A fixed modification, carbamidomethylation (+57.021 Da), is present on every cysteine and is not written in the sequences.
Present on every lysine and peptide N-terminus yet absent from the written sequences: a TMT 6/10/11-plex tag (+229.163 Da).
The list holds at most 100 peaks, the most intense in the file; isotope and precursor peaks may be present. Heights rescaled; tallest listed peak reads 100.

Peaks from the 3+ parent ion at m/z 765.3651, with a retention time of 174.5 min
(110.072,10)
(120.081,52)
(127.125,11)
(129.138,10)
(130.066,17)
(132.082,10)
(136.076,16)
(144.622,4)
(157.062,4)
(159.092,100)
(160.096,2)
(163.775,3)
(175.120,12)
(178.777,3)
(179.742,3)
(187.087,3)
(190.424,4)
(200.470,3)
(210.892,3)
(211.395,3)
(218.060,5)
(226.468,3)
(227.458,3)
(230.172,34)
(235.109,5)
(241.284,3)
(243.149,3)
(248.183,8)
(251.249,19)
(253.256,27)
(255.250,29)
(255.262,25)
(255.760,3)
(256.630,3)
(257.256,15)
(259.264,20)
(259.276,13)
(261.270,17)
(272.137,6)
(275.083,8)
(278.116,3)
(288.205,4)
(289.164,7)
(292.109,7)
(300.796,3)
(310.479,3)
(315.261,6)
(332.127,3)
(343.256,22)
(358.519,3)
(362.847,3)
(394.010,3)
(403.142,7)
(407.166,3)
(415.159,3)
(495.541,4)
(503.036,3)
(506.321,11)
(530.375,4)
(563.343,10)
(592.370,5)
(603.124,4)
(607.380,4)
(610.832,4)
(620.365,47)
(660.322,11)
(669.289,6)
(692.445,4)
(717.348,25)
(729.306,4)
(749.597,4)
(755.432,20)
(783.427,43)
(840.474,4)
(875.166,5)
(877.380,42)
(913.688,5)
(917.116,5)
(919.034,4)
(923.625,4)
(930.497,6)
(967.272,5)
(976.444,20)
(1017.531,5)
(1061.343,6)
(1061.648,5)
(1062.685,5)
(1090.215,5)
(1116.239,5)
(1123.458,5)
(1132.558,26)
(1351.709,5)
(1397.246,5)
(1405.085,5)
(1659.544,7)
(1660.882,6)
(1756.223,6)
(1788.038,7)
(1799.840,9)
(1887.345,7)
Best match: LYGGYFSDWVCGGQWNR
Confidence in the match: firm, 99%
PTMs: only the fixed ones
Elemental formula: C103[13C]4H145N26[15N]O28S
Monoisotopic mass: 2293.0578 Da
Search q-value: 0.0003
Protein: Uncharacterized protein (MGAL_10B060904, A0A8B6ECQ5)
Protein positions: 57-73
Species: Mytilus galloprovincialis
Residues the ladder does not order: G13-W15
Identified fragments: 120.081: imm F | 127.125: tag reporter | 129.138: tag reporter | 136.076: imm Y | 159.092: imm W | 160.096: imm W iso1 | 175.120: y1 | 218.060: int CG | 230.172: cleaved tag | 235.109: int FS | 272.137: y2-NH3 | 275.083: int CGG | 278.116: int YGG | 289.164: y2 | 315.261: a1 | 343.256: b1 | 403.142: int CGGQ | 506.321: b2 | 563.343: b3 | 592.370: a4 | 620.365: b4 | 660.322: y5 | 717.348: y6 | 755.432: a5 | 783.427: b5 | 877.380: y7 | 930.497: b6 | 976.444: y8 | 1017.531: b7 | 1132.558: b8

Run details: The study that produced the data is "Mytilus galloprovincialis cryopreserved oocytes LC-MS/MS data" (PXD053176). Material from Mytilus galloprovincialis was analysed. Conditions of this sample: material: oocytes; multiplexed conditions: seawater control, DMSO 1.5 M, ethylene glycol 1.5 M, each cryoprotectant with flash freezing or monitored slow freezing; fraction: 8. The enzyme used for digestion was trypsin. Instrument for these spectra: LTQ Orbitrap Elite.